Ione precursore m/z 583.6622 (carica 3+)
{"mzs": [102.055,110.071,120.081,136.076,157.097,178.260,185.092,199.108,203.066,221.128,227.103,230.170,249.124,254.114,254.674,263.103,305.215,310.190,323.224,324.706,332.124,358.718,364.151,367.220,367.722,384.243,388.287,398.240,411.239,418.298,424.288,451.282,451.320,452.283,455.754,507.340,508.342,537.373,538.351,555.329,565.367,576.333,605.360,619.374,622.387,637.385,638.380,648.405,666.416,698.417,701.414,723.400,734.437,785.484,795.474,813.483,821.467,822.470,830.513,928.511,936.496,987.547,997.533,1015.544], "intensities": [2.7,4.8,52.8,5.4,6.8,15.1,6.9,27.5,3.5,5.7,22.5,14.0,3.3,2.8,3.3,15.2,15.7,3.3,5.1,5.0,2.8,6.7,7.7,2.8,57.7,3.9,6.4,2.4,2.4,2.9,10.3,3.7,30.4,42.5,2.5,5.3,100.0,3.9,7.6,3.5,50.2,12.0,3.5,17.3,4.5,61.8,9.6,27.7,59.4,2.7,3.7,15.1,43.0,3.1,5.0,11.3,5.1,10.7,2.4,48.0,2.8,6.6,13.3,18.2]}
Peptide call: (+304.21)-FLTFDSPEGK(+304.21), 99%
Mass error: +0.3 ppm | Share of listed intensity explained: 83% | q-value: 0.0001 | Protein match: Threonine--tRNA ligase, mitochondrial (Tars2, Q3UQ84) | Location: 124-133 | Species: Mus musculus | Measured neutral mass: 1747.965 Da
Assigned peaks: 508.342 is y2, 637.385 is y3, 666.416 is b3, 367.722 is y4++, 120.081 is immonium F, 565.367 is b2, 928.511 is b5, 734.437 is y4, 452.283 is b1, 451.320 is y1, 648.405 is b3-H2O, 199.108 is PE-CO internal, 227.103 is PE internal, 1015.544 is b6, 619.374 is y3-H2O, 305.215 is cleaved tag, 263.103 is FD internal, 997.533 is b6-H2O, 813.483 is b4, 424.288 is a1, 364.151 is TFD internal, 185.092 is SP internal, 157.097 is SP-CO internal, 358.718 is y4-H2O++, 987.547 is a6, 221.128 is TF-CO internal, 821.467 is y5, 795.474 is b4-H2O, 537.373 is a2, 203.066 is DS internal, 254.674 is y2++, 249.124 is TF internal, 310.190 is y3-H2O++, 785.484 is a4, 936.496 is y6, 102.055 is immonium E, 411.239 is y5++

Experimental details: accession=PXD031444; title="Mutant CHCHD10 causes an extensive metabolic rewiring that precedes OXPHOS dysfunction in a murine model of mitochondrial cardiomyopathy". This sample is of Mus musculus origin. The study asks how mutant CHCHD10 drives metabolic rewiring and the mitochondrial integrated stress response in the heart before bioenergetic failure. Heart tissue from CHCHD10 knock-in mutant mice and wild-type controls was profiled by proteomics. Recorded for this sample: material: heart. Proteins were digested with trypsin. The instrument was Orbitrap Fusion Lumos, and the fragmentation method was HCD.